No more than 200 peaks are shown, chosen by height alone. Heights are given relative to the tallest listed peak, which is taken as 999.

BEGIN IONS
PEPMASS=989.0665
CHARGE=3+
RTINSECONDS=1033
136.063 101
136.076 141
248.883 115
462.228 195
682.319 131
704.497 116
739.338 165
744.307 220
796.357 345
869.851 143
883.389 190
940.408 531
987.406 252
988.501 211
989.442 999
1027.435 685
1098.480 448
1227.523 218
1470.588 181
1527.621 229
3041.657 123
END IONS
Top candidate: GSHGGGSGFGGESGGSYGGGEEASGSGGGYGGGSGK
Confidence: 0.90
Modifications: none
Intensity explained: 71%
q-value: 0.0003
From protein: Keratin, type I cytoskeletal 9 (KRT9, P35527)
Protein positions: 584-619
Neutral mass: 2964.178 Da
Residues whose order the peaks leave open: G1-F9, G10-E12, S13-Y17, G19-E21, G29-Y30, G31-K36
Interpreted peaks: 462.228 is y6, 682.319 is y8, 739.338 is y9, 796.357 is y10, 883.389 is y11, 940.408 is y12, 1027.435 is y13, 1098.480 is y14, 1227.523 is y15, 1470.588 is y18, 1527.621 is y19, 744.307 is b9, 987.406 is b12, 869.851 is b21++, 136.076 is immonium Y

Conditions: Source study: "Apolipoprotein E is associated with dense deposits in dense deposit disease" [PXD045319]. Taxon: Homo sapiens. Recorded for this sample: material: laser-microdissected glomeruli (FFPE kidney biopsy). Proteins were subjected to digestion with trypsin.